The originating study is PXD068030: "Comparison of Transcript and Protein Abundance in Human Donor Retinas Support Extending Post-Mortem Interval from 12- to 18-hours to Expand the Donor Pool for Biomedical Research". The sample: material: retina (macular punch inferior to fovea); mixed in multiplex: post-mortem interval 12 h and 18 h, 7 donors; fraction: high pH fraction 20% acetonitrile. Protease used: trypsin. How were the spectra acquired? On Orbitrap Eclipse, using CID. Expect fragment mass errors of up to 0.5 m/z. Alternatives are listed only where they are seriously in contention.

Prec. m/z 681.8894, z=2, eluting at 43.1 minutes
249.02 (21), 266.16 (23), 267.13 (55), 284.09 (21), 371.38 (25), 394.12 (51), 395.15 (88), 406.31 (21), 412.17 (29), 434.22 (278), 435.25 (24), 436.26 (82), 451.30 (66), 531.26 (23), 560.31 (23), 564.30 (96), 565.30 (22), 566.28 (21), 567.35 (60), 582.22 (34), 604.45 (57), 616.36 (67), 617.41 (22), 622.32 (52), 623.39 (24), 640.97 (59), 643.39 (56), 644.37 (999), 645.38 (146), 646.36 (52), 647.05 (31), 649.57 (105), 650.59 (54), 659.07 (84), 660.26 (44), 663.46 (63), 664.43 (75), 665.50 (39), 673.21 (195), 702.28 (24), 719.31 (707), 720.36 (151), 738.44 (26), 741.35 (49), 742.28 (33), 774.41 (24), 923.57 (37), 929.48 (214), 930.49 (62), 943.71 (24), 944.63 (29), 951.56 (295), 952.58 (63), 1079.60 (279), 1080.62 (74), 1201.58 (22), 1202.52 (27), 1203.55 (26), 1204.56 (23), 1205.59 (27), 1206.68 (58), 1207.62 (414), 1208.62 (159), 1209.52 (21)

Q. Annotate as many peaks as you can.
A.
y2-H2O	266.16
y2-NH3	267.13
y2	284.09
y3-H2O	394.12
y3-NH3	395.15
a1	406.31
y3	412.17
b1	434.22
b1 isotope	435.25
b2	531.26
a3	616.36
y5	622.32
y5 isotope	623.39
b3	644.37
b3 isotope	645.38
y6-NH3	702.28
y6	719.31
y6 isotope	720.36
b4	741.35
a6	923.57
y8	929.48
y8 isotope	930.49
b6	951.56
b6 isotope	952.58
b7	1079.60
b7 isotope	1080.62
b8	1207.62
b8 isotope	1208.62

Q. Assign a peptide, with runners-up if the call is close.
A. [TMTpro]-EPLPPIQQH
Probability: 99%
Also possible: none